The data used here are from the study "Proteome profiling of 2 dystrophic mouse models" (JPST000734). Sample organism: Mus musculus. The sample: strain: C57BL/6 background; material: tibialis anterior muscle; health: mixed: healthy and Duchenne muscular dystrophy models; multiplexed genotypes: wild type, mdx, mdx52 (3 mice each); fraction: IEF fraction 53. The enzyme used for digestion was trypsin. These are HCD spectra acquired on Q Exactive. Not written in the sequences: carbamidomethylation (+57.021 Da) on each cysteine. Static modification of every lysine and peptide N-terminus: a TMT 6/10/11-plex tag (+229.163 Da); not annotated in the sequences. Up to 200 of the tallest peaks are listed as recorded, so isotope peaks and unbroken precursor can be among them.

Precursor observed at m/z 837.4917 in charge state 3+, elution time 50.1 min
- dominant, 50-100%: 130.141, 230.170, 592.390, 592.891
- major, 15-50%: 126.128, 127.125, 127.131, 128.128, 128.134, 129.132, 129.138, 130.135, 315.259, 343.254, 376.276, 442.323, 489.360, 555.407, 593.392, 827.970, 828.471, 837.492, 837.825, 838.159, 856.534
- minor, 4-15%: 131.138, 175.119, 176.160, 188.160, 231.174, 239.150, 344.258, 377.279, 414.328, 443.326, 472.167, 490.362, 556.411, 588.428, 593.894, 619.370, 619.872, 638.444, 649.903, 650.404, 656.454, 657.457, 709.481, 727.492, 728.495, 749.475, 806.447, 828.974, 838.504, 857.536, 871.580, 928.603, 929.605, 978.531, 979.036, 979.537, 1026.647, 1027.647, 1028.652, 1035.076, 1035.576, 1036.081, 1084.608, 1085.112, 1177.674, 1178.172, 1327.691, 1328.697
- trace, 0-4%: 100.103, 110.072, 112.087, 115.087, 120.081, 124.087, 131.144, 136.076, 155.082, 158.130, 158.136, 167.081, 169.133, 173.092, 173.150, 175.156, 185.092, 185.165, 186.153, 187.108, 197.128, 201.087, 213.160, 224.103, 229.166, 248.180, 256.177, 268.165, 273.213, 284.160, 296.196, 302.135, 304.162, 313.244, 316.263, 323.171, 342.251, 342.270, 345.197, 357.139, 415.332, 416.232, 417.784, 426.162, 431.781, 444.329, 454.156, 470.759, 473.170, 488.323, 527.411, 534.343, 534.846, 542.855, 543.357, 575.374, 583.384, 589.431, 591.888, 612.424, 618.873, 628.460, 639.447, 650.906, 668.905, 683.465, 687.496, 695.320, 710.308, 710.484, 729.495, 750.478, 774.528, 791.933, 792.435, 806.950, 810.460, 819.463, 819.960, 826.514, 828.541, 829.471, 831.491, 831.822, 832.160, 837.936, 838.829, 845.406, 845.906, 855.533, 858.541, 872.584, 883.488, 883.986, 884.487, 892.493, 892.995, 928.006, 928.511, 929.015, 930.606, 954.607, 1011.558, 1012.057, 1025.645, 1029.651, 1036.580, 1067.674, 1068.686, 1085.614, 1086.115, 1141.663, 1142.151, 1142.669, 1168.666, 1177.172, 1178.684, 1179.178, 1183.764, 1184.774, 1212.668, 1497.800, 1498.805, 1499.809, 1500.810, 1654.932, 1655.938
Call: IVLTAEPSGDDVRGPSVVLK
Match confidence: confident
Modified residues: only the fixed ones
Elemental formula: C106[13C]8H194N26[15N]2O34
Calculated monoisotopic mass: 2509.4521 Da
Precursor mass error: +0.5 ppm
Explained intensity: 85%
Cleavages seen: 16 of 19
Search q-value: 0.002
Marked peaks:
- 230.170: cleaved tag
- 130.141: reporter
- 592.390: y9^2
- 592.891: y9^2+i
- 343.254: b1
- 442.323: b2
- 129.132: reporter
- 837.825: p^3+i
- 376.276: y1
- 127.125: reporter
- 315.259: a1
- 126.128: reporter
- 128.134: reporter
- 129.138: reporter
- 856.534: b6
- 127.131: reporter
- 555.407: b3
- 828.471: y14^2+i
- 837.492: p^3
- 838.159: p^3+2i
- 593.392: y9^2+2i
- 489.360: y2
- 827.970: y14^2
- 128.128: reporter
- 130.135: reporter
- 649.903: y10^2
- 131.138: reporter
- 857.536: b6+i
- 656.454: b4
- 928.603: y7
- 588.428: y3
- 828.974: y14^2+2i
- 650.404: y10^2+i
- 727.492: b5
- 443.326: b2+i
- 231.174: cleaved tag+i
- 344.258: b1+i
- 929.605: y7+i
- 556.411: b3+i
- 472.167: internal PSGDD
- 1085.112: y19^2+i
- 979.036: y17^2+i
- 709.481: b5-H2O
- 1035.576: y18^2+i
- 377.279: y1+i
- 871.580: y6
- 978.531: y17^2
- 1084.608: y19^2
- 638.444: b4-H2O
- 1035.076: y18^2
- 979.537: y17^2+2i
- 728.495: b5+i
- 414.328: a2
- 657.457: b4+i
- 593.894: y9^2+3i
- 1328.697: b11+i
- 490.362: y2+i
- 1327.691: b11
- 1036.081: y18^2+2i
- 928.006: y16^2
- 589.431: y3+i
- 131.144: reporter
- 650.906: y10^2+2i
- 828.541: a6
- 316.263: a1+i
- 829.471: y14^2+3i
- 687.496: y4
- 1085.614: y19^2+2i
- 928.511: y16^2+i
- 1654.932: y14
- 819.463: y14-NH3^2
- 256.177: internal VR
- 872.584: y6+i
- 1655.938: y14+i
- 710.484: b5-H2O+i
- 1183.764: y9
- 858.541: b6+2i
- 185.165: internal VL-CO
- 831.491: p-H2O^3
- 534.343: y8-NH3^2
- 357.139: internal PSGD
- 791.933: b13^2
- 213.160: internal VL
- 173.092: internal TA
- 774.528: y5
- 527.411: a3
- 542.855: y8^2
- 819.960: y14-NH3^2+i
- 185.092: internal PS
- 792.435: b13^2+i
- 1067.674: y8-NH3
- 534.846: y8-NH3^2+i
- 628.460: a4
- 444.329: b2+2i
- 1086.115: y19^2+3i
- 883.986: y15-NH3^2
- 1012.057: b18^2+i
- 832.160: p-H2O^3+2i
- 155.082: internal GP
- 929.015: y16^2+2i
- 187.108: internal SV
- 1068.686: y8-NH3+i
- 892.493: y15^2
- 930.606: y7+2i
- 884.487: y15-NH3^2+i
- 1184.774: y9+i
- 473.170: internal PSGDD+i
- 543.357: y8^2+i
- 112.087: imm. R-NH3
- 1011.558: b18^2
- 883.488: y15-H2O^2
- 415.332: a2+i
- 1212.668: b10
- 729.495: b5+2i
- 892.995: y15^2+i
- 831.822: p-H2O^3+i
- 1036.580: y18^2+3i
- 201.087: internal AE
- 167.081: internal PS-H2O
- 583.384: y9-H2O^2
- 302.135: internal TAE
- 639.447: b4-H2O+i
- 284.160: internal PSV